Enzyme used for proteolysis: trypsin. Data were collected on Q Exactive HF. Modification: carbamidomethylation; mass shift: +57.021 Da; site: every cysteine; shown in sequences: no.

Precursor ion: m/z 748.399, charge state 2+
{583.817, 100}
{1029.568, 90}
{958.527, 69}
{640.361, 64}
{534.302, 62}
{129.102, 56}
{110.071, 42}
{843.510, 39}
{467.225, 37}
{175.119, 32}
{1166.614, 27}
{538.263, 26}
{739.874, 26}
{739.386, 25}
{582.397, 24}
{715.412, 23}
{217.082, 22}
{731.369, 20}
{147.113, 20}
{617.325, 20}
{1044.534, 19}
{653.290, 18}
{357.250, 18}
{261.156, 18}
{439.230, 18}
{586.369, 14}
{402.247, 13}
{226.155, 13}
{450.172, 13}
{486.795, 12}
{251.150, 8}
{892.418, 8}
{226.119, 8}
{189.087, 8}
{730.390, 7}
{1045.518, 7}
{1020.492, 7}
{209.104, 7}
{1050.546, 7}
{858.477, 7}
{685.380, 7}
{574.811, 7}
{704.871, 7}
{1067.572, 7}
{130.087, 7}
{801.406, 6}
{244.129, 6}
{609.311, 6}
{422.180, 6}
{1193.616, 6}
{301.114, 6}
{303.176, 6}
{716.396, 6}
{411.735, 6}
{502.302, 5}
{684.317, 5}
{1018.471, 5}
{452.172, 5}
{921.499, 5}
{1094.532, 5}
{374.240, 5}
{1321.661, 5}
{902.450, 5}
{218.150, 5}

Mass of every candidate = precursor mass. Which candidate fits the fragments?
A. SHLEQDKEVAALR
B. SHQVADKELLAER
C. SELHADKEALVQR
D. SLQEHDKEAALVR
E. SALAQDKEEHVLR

C, that is, SELHADKEALVQR. b and y ions that find a matching peak: 5 for A, 3 for B, 19 for C, 3 for D and 3 for E.

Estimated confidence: 99%
Peaks accounted for:
- immonium H, 110.071
- y1, 175.119
- a2, 189.087
- int HA, 209.104
- b2, 217.082
- int DK, 244.129
- int LH, 251.150
- y2, 303.176
- y3, 402.247
- a4, 439.230
- b4, 467.225
- b5, 538.263
- y10-18^2, 574.811
- y10^2, 583.817
- y5, 586.369
- y11^2, 640.361
- b6, 653.290
- y12^2, 704.871
- y6, 715.412
- precursor-18^2, 739.386
- precursor-17^2, 739.874
- y7, 843.510
- b8-18, 892.418
- y8, 958.527
- y9, 1029.568
- b10, 1094.532
- y10, 1166.614
- b11, 1193.616
- b12, 1321.661